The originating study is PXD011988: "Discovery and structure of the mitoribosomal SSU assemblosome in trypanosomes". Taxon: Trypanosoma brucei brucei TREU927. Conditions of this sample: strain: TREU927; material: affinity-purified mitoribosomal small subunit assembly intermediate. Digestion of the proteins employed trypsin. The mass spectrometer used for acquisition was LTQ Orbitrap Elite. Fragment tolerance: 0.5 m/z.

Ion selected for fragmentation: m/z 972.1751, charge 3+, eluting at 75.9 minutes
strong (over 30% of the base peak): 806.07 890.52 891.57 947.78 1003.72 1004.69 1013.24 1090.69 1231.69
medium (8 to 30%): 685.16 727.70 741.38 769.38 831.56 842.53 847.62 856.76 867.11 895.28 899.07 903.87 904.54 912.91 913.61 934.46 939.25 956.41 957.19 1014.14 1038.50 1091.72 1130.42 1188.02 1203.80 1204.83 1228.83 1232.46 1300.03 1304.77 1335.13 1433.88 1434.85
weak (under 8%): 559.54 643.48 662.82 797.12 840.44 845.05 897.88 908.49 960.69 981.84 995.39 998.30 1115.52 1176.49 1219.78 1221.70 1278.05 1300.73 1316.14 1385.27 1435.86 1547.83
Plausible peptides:
1. GMQHSDLAYLDHLETLSLPFSVVLTK, probability 0.99
Monoisotopic mass: 2913.4946 Da; Species: Trypanosoma brucei; Precursor neutral mass: 2913.503 Da; Order not shown by the fragments: G1-Q3, H4-S5, Y9-D11, P19-S21, V22-K26
Assignments: 559.54 [y5], 685.16 [b12++], 741.38 [b13++ or a7], 769.38 [b7], 797.12 [b14-H2O++], 806.07 [b14++], 840.44 [b8], 842.53 [y15++], 847.62 [b15-H2O++], 856.76 [b15++], 867.11 [y23+++], 890.52 [y8], 891.57 [y8 M+1], 912.91 [b16++], 956.41 [b17++ or y17++], 1003.72 [y9], 1013.24 [b18++], 1038.50 [y18++], 1090.69 [y10], 1091.72 [y10 M+1], 1130.42 [y20++], 1188.02 [y21++], 1203.80 [y11], 1204.83 [y11 M+1], 1300.03 [y23++], 1304.77 [y12], 1433.88 [y13]